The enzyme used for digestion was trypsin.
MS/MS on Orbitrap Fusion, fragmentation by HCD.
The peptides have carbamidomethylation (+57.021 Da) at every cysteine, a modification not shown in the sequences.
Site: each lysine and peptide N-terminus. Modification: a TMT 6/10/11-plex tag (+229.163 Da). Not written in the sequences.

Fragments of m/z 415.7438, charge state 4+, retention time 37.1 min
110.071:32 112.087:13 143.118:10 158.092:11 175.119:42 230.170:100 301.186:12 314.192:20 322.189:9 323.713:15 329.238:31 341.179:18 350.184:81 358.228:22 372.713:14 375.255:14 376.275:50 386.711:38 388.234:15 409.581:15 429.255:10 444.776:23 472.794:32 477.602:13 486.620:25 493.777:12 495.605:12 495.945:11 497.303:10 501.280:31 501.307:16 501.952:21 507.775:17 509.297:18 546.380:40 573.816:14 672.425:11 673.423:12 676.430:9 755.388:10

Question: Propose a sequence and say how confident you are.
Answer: QREEIENKR [very strong]

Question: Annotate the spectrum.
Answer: [(112.087, "R-NH3 immonium"), (158.092, "y1-NH3"), (175.119, "y1"), (230.170, "tag ion"), (322.189, "b3²⁺"), (323.713, "y3²⁺"), (358.228, "b1"), (386.711, "b4²⁺"), (388.234, "y4²⁺"), (444.776, "y5²⁺"), (497.303, "b2-NH3"), (507.775, "b6²⁺"), (509.297, "y6²⁺"), (573.816, "y7²⁺"), (755.388, "b4-NH3")]

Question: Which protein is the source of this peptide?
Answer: Myosin heavy chain 95F (jar, Q01989), residues 946 to 954.

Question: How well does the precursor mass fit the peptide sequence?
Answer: Error -0.5 ppm vs. calculated m/z 415.7440.

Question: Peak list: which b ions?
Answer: b1, b3, b4 and b6.